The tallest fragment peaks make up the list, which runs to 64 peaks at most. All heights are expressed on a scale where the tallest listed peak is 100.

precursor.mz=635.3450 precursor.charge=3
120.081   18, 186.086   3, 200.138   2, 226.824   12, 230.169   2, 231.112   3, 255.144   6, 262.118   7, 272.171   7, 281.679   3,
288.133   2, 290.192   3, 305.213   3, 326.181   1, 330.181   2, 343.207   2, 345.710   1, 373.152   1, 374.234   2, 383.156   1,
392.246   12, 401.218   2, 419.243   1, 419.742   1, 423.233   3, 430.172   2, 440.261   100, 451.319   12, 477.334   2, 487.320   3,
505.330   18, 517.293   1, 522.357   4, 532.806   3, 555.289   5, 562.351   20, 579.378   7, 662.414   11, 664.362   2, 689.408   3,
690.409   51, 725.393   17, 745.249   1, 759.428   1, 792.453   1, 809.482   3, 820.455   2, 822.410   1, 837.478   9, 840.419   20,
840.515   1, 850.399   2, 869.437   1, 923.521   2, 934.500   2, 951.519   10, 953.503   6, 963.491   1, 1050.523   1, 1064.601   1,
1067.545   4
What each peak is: y(4) at 440.26, b(4) at 690.41, b(3) at 562.35, y(8) at 840.42, b(2) at 505.33, immonium F at 120.08, y(7) at 725.39, b(1) at 392.25, a(4) at 662.41, b(6) at 951.52, b(5) at 837.48, y(2) at 272.17, internal FN at 262.12, y(9) at 953.50, y(2)-17 at 255.14, y(5) at 555.29, y(10) at 1067.55, a(5) at 809.48, b(2)-18 at 487.32, whole tag at 305.21, y(4)-17 at 423.23, internal GQ at 186.09, a(2) at 477.33, b(5)-17 at 820.46, y(3) at 343.21, b(6)-17 at 934.50, a(6) at 923.52, y(8)-18 at 822.41, y(10)-17 at 1050.52, b(7) at 1064.60, y(3)-17 at 326.18
Interpretation: (+304.21)-SLGQFNLDGIN(+0.98)PAPR
Confidence: 99%
Mods: a TMTpro tag on the N-terminus and deamidation on N11; Molecular formula: C78[13C]7H135N21[15N]2O26; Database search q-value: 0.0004; Stretches of unproven order: G9-I10, P14-R15

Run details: enzyme=trypsin. The experiment used Orbitrap Fusion Lumos as its mass spectrometer.